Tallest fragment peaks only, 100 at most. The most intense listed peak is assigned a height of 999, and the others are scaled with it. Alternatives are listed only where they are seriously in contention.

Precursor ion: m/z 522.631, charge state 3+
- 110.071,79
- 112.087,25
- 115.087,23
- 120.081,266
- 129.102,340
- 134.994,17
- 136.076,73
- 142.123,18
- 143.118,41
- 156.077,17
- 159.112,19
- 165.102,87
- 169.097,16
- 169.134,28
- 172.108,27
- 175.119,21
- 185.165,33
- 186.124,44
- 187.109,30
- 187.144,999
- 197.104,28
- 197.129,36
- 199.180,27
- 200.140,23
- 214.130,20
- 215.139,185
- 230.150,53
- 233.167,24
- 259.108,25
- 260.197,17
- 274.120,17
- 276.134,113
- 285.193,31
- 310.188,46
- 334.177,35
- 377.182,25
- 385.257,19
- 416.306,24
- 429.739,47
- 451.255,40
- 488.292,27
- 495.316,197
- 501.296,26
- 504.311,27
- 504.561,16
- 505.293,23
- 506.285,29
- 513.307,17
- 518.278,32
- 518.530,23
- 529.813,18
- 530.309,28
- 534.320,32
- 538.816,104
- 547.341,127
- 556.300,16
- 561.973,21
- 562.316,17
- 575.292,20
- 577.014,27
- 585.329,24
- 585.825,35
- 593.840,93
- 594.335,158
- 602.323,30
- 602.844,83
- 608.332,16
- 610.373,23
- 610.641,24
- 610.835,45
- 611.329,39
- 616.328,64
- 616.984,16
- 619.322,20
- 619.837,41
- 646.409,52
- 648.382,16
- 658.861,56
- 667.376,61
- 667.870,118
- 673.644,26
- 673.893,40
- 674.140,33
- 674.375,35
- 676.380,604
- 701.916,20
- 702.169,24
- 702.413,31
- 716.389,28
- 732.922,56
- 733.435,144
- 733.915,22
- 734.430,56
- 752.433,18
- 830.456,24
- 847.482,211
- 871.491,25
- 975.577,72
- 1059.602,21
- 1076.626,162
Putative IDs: {"TLFQTKNSVMRKL": "high"}
Chemical formula: C69H120N20O19S; Theoretical neutral mass: 1564.8759 Da; Matched intensity: 61%; Backbone bonds with an ion: 10 of 12; Protein match: CTP synthase 1 (CTPS1, P17812); Taxon: Homo sapiens; Order not fixed by the main ion series: M10-R11, K12-L13
What each peak is:
260.20,y2+
547.34,y4+
646.41,y5+
733.44,y6+
847.48,y7+
975.58,y8+
488.29,y8++
1076.63,y9+
538.82,y9++
602.84,y10++
676.38,y11++
451.26,y11+++
732.92,y12++
215.14,b2+
200.14,y3-NH3++
530.31,y4-NH3+
830.46,y7-NH3+
1059.60,y9-NH3+
529.81,y9-H2O++
593.84,y10-H2O++
594.34,y10-NH3++
667.38,y11-H2O++
667.87,y11-NH3++
197.13,b2-H2O+
187.14,a2+
159.11,SV-CO internal
169.10,SV-H2O internal
187.11,SV internal
230.15,TK internal
276.13,FQ internal
377.18,FQT internal
112.09,imm. R-NH3
120.08,imm. F

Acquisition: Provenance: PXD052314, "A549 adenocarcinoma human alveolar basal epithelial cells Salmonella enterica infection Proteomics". The study's record names Escherichia coli and Homo sapiens. The sample: strain: A549; material: cells. Measurement was carried out with no protease digestion. Acquired on Orbitrap Exploris 480 with HCD.